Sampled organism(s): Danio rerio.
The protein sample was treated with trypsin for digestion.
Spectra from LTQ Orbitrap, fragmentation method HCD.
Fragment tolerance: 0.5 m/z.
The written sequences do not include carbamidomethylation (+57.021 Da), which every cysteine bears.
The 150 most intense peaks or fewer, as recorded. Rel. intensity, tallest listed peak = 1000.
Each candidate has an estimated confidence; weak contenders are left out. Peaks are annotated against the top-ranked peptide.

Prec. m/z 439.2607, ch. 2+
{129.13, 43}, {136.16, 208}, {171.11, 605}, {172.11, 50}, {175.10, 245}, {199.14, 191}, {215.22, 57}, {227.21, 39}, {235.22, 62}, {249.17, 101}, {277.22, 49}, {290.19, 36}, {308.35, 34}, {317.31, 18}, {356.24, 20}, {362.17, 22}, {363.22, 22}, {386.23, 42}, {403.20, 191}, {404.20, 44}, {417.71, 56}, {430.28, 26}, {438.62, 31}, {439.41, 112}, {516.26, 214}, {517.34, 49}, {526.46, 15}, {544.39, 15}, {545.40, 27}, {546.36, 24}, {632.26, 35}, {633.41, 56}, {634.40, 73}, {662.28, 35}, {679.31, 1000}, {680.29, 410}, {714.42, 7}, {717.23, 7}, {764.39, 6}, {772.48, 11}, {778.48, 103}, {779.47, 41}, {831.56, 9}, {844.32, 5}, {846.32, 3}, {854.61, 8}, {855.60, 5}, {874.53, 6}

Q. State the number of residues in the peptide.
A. 7 residues in total.

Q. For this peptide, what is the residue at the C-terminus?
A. Residue: arginine (R).

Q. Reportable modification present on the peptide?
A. No modifications to list.

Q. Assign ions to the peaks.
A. 175.10: y1 +R | 290.19: y2 +D | 403.20: y3 +L | 516.26: y4 +L | 679.31: y5 +Y | 778.48: y6 +V | 199.14: b2 +VV | 362.17: b3 +Y | 386.23: y3-NH3 | 662.28: y5-NH3 | 171.11: a2 | 430.28: prec-H2O++ | 136.16: Y immonium | 404.20: y3 13C | 517.34: y4 13C | 680.29: y5 13C | 779.47: y6 13C

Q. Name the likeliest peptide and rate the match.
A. VVYLLDR
Match probability: 99%

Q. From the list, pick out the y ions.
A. y1, y2, y3, y4, y5 and y6.

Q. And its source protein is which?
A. Pregnancy zone protein isoform X5 (a2m3a, A0A8M6YXV1), residues 400 to 406; it is shared, with other genes numbering 1.

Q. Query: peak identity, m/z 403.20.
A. m/z: 403.20 | Ion: y3 | Description: the last 3 residues (LDR), charge 1+

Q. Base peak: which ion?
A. The identity of the m/z 679.31 peak is y5: the last 5 residues (YLLDR), charge 1+.